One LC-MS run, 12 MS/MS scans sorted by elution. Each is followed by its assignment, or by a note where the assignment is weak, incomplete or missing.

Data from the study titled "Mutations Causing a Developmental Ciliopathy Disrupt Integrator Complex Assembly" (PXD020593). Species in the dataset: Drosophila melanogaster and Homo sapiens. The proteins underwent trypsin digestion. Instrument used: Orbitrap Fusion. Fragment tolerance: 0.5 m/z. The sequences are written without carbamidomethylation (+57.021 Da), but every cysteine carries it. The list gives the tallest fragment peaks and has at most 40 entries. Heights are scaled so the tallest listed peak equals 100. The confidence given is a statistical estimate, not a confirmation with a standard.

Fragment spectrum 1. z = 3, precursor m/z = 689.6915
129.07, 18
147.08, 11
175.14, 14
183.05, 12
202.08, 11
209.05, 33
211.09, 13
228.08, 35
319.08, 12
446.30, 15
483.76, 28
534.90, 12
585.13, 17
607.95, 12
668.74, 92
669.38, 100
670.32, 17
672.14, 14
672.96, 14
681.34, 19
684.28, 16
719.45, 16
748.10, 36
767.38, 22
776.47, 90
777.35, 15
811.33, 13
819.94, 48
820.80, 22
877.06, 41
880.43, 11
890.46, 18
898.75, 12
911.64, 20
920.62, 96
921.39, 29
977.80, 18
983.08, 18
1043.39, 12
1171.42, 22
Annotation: 175.14 = y1, 483.76 = y9++, 668.74 = y13++, 446.30 = y13+++, 719.45 = y14++, 748.10 = y15++, 776.47 = y16++, 819.94 = y17++, 877.06 = y18++, 920.62 = y19++, 977.80 = y20++, 228.08 = b2, 672.14 = b15++, 898.75 = b19++, 767.38 = y16-H2O++, 911.64 = y19-H2O++, 211.09 = b2-NH3, 585.13 = y11++ or y18+++
Proposed peptides:
- LNSNSGGTPATTPGSVTPRPR - 0.99

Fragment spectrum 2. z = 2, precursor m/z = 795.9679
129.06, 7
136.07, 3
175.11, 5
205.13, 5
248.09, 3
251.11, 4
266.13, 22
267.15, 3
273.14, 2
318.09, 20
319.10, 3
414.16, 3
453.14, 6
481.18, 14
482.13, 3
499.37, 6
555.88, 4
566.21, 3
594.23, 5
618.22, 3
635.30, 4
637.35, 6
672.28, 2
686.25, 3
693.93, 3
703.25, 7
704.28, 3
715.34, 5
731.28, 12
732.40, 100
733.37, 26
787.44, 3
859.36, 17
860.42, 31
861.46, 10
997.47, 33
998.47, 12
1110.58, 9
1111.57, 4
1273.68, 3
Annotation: 175.11 = y1, 635.30 = y5, 732.40 = y6, 860.42 = y7, 997.47 = y8, 499.37 = y8++, 1110.58 = y9, 555.88 = y9++, 1273.68 = y10, 637.35 = y10++, 693.93 = y11++, 205.13 = b2, 318.09 = b3, 481.18 = b4, 594.23 = b5, 731.28 = b6, 859.36 = b7, 618.22 = y5-NH3, 715.34 = y6-NH3, 453.14 = a4, 566.21 = a5, 703.25 = a6, 136.07 = imm(Y), 482.13 = b4 iso1, 733.37 = y6 iso1, 861.46 = y7 iso1, 998.47 = y8 iso1, 1111.57 = y9 iso1
Proposed peptides:
- GFIYIHKPPLHIR - 0.99

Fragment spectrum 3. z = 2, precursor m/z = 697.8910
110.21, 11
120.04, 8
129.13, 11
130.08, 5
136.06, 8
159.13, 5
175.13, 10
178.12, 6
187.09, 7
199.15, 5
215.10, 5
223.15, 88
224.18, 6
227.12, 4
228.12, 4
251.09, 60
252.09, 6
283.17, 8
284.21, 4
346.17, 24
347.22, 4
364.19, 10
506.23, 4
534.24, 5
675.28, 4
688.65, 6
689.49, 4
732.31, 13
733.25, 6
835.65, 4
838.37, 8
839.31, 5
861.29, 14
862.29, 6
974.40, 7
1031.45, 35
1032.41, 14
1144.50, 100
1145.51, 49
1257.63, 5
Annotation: 175.13 = y1, 675.28 = y6, 732.31 = y7, 861.29 = y8, 974.40 = y9, 1031.45 = y10, 1144.50 = y11, 1257.63 = y12, 251.09 = b2, 364.19 = b3, 534.24 = b5, 346.17 = b3-H2O, 223.15 = a2, 506.23 = a5, 733.25 = y7 iso1, 862.29 = y8 iso1, 1032.41 = y10 iso1, 1145.51 = y11 iso1
Proposed peptides:
- HILGLEGNTSVVR - 0.99

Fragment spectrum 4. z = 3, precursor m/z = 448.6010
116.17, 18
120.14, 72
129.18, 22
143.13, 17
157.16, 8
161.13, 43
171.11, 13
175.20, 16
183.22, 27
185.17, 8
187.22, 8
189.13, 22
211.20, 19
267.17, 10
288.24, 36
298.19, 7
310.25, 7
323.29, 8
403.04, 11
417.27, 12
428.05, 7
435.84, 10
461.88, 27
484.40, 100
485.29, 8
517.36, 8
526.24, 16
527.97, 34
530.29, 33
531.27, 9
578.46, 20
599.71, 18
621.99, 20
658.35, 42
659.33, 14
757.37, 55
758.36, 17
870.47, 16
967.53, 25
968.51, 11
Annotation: 175.20 = y1, 288.24 = y2, 417.27 = y3, 185.17 = b2, 298.19 = b3
Proposed peptides:
- AIIQTSVITELR - 0.45

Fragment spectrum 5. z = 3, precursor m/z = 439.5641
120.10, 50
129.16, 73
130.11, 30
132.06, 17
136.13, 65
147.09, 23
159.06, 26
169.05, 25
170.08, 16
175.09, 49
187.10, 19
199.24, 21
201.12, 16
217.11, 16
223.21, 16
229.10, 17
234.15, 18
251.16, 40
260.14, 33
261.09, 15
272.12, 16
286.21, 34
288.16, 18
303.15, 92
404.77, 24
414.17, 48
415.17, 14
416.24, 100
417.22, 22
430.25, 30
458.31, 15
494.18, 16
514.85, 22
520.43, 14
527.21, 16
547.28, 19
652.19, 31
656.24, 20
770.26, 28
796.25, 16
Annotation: 175.09 = y1, 303.15 = y2, 416.24 = y3, 547.28 = y4, 414.17 = b3, 527.21 = b4, 656.24 = b5, 770.26 = b6, 136.13 = imm(Y), 415.17 = b3 iso1, 417.22 = y3 iso1
Proposed peptides:
- YIHLENMLQR - 0.90
- DREGQCLGLIR - 0.05

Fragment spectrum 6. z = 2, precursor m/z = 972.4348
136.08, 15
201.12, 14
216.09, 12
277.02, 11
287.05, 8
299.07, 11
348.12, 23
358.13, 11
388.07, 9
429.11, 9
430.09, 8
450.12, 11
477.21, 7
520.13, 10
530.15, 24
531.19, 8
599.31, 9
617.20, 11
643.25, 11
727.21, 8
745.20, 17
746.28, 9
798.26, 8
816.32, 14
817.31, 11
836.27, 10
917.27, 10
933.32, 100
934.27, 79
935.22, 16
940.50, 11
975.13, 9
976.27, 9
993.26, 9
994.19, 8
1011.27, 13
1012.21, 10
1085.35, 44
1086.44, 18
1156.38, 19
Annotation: 836.27 = y8, 933.32 = y9, 1011.27 = b10, 299.07 = y3-H2O, 993.26 = b10-H2O, 136.08 = imm(Y), 1012.21 = b10 iso1
Proposed peptides:
- SAYGNDSSTQPPYATSQAV - 0.60

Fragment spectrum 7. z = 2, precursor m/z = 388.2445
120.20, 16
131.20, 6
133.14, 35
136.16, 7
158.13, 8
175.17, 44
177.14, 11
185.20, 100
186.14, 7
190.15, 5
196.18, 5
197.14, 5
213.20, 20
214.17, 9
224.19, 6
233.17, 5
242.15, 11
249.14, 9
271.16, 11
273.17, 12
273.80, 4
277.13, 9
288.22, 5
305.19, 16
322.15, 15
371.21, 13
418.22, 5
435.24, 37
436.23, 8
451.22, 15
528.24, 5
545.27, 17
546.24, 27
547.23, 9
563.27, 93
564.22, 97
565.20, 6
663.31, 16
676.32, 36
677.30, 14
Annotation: 175.17 = y1, 288.22 = y2, 435.24 = y3, 185.20 = b2, 158.13 = y1-NH3, 271.16 = y2-NH3, 418.22 = y3-NH3, 120.20 = imm(F), 436.23 = y3 iso1
Proposed peptides:
- LAVGFIR - 0.50

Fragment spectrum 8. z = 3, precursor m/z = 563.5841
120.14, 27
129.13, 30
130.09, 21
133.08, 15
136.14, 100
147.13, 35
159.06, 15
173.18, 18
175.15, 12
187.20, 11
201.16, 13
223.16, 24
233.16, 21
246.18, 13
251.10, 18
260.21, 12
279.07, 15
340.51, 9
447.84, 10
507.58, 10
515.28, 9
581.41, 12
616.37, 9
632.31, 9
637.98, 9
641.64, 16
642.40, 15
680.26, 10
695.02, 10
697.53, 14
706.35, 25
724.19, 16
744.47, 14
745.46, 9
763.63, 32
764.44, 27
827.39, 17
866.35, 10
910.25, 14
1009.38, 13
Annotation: none
Proposed peptides: unknown

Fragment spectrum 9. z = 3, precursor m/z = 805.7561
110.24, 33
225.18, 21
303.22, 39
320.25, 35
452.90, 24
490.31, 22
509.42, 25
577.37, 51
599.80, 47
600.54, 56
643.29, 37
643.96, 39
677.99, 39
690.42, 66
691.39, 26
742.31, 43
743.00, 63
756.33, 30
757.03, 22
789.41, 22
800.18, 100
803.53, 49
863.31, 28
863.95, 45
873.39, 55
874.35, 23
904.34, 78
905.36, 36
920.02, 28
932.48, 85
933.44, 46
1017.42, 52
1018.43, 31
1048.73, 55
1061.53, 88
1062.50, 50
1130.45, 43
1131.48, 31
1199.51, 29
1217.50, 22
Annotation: 490.31 = y4, 577.37 = y5, 690.42 = y6, 803.53 = y7, 932.48 = y8, 1061.53 = y9, 599.80 = y10++, 643.29 = y11++, 756.33 = y13++, 1048.73 = y19++, 320.25 = b2, 789.41 = b7, 904.34 = b8, 452.90 = b8++, 1017.42 = b9, 509.42 = b9++, 1130.45 = b10, 1217.50 = b11, 677.99 = b12++, 742.31 = b13++, 863.31 = b15++, 920.02 = b16++, 1199.51 = b11-H2O, 110.24 = imm(H), 691.39 = y6 iso1, 905.36 = b8 iso1, 933.44 = y8 iso1, 1018.43 = b9 iso1, 1062.50 = y9 iso1, 1131.48 = b10 iso1
Proposed peptides:
- YRPSGLDDLISHEEIISTITR - 0.99

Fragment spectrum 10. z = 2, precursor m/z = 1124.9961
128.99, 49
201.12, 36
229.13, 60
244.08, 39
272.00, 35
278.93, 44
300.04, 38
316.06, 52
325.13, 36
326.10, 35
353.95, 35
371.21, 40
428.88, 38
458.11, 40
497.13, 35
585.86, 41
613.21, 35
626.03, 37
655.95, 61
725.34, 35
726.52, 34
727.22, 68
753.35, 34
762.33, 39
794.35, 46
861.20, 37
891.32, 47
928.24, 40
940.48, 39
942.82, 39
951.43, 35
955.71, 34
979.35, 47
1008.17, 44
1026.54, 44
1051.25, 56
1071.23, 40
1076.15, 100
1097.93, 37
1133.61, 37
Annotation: none
Proposed peptides: no peptide assigned

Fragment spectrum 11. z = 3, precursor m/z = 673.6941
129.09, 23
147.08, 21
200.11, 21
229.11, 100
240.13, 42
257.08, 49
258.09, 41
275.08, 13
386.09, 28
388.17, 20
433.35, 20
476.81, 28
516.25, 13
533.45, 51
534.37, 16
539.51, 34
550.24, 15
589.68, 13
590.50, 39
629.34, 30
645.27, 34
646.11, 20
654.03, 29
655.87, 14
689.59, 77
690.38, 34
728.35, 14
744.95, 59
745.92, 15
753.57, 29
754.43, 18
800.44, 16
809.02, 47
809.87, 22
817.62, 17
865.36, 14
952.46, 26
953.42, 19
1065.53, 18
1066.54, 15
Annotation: none
Proposed peptides: unidentified

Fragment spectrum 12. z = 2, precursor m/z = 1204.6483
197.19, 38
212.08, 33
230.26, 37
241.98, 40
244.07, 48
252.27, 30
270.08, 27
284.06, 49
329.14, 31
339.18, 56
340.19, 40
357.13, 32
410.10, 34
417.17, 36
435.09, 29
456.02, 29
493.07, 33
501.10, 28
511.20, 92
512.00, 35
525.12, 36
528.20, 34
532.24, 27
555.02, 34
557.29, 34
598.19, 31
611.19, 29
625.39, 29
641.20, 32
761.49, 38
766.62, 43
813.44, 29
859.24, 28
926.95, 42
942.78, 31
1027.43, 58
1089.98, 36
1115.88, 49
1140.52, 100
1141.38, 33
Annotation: 244.07 = y2, 357.13 = y3, 557.29 = y5, 1027.43 = y9, 1140.52 = y10, 241.98 = b2, 339.18 = y3-H2O, 611.19 = y11-H2O++, 410.10 = b4-H2O, 511.20 = b5-H2O, 329.14 = a3, 501.10 = a5, 598.19 = a6, 512.00 = b5-H2O iso1, 1141.38 = y10 iso1
Proposed peptides:
- QIDATPADMLLVICPNVSILPK - 0.90